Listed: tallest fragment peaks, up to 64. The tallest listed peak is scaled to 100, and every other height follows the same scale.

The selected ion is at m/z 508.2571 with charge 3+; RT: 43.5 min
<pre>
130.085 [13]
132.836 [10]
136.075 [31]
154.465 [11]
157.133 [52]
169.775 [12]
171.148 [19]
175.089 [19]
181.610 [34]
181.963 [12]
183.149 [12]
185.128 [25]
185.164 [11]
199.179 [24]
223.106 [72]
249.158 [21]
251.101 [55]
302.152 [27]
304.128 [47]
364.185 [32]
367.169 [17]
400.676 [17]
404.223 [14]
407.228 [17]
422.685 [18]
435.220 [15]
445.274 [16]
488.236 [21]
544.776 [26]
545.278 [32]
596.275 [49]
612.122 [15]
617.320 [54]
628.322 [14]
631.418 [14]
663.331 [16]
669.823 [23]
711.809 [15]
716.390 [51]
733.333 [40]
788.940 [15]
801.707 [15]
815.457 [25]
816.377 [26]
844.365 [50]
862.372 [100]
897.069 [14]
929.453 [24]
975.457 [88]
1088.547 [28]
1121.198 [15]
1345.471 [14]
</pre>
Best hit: LASYLIT[Formyl]HSGNYR
Probability correct: 90%
Chemical formula: C68H103N19O21
Calculated monoisotopic mass: 1521.7576 Da
Intensity explained: 55%
Cleavages seen: 6 of 12
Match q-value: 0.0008
Neutral mass: 1521.749 Da
Ions assigned: 136.075: imm. Y | 157.133: a2 | 185.128: b2 | 223.106: SY-CO internal | 251.101: SY internal | 364.185: SYL internal | 367.169: y6²⁺ | 407.228: a4 | 422.685: y7-H2O²⁺ | 435.220: b4 | 488.236: y8²⁺ | 544.776: y9²⁺ | 545.278: y9²⁺ 13C | 596.275: y5 | 669.823: y11²⁺ | 733.333: y6 | 844.365: y7-H2O | 862.372: y7 | 975.457: y8 | 1088.547: y9

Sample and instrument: Proteolysis: trypsin. Instrument: Orbitrap Fusion Lumos (fragmentation by HCD).